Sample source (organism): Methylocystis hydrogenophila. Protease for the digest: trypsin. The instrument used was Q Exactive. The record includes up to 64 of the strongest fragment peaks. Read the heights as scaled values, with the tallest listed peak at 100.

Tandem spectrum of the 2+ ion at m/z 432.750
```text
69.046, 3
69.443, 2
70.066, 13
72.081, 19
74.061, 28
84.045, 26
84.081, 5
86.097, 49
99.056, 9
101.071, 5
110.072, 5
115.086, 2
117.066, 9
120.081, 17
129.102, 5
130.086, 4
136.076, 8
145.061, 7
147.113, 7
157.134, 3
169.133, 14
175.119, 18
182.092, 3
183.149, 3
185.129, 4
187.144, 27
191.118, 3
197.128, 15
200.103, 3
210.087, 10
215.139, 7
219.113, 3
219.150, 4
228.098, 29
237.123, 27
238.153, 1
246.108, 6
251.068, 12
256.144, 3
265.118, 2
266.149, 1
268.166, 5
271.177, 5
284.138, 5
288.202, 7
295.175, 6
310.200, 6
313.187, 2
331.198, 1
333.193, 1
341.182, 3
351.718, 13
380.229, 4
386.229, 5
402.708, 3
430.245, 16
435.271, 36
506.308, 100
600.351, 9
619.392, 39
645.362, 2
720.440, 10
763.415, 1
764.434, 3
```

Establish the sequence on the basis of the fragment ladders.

Precursor neutral mass is 863.485 Da (m/z 432.750, charge state 2+).

In the y series, reading runs from the C-terminus and begins at water plus a proton (19.018):
y1 175.119: +156.101 = R
y2 288.202: +113.083 = L/I
y3 435.271: +147.069 = F
y4 506.308: +71.037 = A
y5 619.392: +113.084 = L/I
y6 720.440: +101.048 = T
Interval from the last y ion to the full peptide (MH+): 144.05 = a gap that could be G + S

From a start of one proton (1.007), the b ions read from the N-terminal end:
b2 145.061: +144.054 = a gap that could be G + S
b3 246.108: +101.047 = T

So far the sequence reads <144.054>TLAFLR, with masses in place of the unread parts. L is written for L/I.

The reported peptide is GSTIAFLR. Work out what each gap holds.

144.054 Da is GS, whose residues add up to 144.053.
Whole peptide: calculated 863.487 Da, measured 863.485.

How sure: high
Matched peaks:
74.061	imm T
86.097	imm L/I
117.066	a2+
120.081	imm F
145.061	b2+
157.134	IA-CO internal
175.119	y1+
185.129	IA internal
187.144	TI-CO internal
191.118	AF-CO internal
197.128	TI-H2O internal
215.139	TI internal
219.113	AF internal
228.098	b3-H2O+
246.108	b3+
271.177	y2-NH3+
288.202	y2+
310.200	y5++
341.182	b4-H2O+
351.718	y6-H2O++
435.271	y3+
506.308	y4+
619.392	y5+
720.440	y6+